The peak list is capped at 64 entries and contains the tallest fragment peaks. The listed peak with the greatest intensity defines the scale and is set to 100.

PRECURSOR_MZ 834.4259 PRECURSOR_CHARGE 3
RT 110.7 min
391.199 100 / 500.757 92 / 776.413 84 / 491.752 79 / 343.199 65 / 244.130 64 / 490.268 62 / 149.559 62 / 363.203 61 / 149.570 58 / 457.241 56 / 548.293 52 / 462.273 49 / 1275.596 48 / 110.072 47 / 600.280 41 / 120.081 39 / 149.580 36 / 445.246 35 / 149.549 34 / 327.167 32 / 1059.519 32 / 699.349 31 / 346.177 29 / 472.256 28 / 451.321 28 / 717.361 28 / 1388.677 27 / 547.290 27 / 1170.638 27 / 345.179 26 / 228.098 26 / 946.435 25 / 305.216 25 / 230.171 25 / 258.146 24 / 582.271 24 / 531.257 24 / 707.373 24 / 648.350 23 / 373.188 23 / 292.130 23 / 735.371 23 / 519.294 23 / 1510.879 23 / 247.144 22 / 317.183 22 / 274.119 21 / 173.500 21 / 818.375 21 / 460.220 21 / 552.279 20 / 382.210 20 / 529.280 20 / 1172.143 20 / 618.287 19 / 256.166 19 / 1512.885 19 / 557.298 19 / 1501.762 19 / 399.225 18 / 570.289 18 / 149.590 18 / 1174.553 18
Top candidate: [TMTpro]-EDVQHSIITDLQNGNEQTR [secure]
Modifications: a TMTpro tag on the N-terminus
Calculated mass: 2500.2478 Da
Precursor error: +3.2 ppm
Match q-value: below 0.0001
Protein match: DNA polymerase delta catalytic subunit (Pold1, P52431)
Protein positions: 485-503
Order not fixed by the main ion series: E1-V3, N13-R19
Explained peaks:
818.375  y7
946.435  y8
1059.519  y9
1174.553  y10
1275.596  y11
1388.677  y12
1501.762  y13
648.350  b3
776.413  b4
457.241  b5++
500.757  b6++
557.298  b7++
491.752  b6-H2O++
548.293  b7-H2O++
110.072  H immonium
305.216  tag ion

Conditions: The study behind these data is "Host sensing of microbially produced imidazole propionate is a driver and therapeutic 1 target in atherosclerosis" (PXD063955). Species of origin: Mus musculus. Protease for the digest: trypsin. How were the spectra acquired? On Orbitrap Fusion, using HCD.